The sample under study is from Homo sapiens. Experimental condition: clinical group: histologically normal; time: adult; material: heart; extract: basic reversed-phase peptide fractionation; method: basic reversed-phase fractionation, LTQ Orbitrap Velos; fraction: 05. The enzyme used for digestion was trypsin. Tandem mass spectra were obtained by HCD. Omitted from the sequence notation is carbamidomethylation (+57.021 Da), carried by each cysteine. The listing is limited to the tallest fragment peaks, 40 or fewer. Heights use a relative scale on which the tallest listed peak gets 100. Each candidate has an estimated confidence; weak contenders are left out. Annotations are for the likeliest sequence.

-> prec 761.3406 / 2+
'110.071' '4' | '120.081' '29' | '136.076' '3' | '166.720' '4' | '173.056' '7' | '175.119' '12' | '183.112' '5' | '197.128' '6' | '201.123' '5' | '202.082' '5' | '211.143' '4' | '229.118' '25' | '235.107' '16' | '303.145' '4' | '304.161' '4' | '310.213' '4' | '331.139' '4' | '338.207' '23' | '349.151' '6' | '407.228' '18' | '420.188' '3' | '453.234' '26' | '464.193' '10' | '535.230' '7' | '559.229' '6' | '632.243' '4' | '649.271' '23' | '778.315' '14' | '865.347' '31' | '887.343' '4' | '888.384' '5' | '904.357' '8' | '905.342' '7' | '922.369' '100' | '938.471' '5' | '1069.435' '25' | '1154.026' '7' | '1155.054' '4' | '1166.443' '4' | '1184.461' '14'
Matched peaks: 175.12 y1+, 304.16 y2+, 464.19 y3+, 535.23 y4+, 649.27 y5+, 778.32 y6+, 865.35 y7+, 922.37 y8+, 1069.44 y9+, 1184.46 y10+, 338.21 b3+, 453.23 b4+, 632.24 y5-NH3+, 904.36 y8-H2O+, 905.34 y8-NH3+, 1166.44 y10-H2O+, 197.13 a2+, 310.21 a3+, 201.12 internal LD-CO, 229.12 internal LD, 120.08 F immonium
Peptide call: [-17.0265]-QLLDFGSENACER
Conf.: 0.99
Also possible: none close
PTMs: cyclisation to pyroglutamate on the N-terminus; Calculated monoisotopic mass: 1520.6566 Da; Mass error: +6.6 ppm; Intensity explained: 77%; Protein match: [Pyruvate dehydrogenase (acetyl-transferring)] kinase isozyme 4, mitochondrial (PDK4, Q16654); Location: 39-51; Protein's organism: Homo sapiens; Residues the ladder does not order: Q1-L3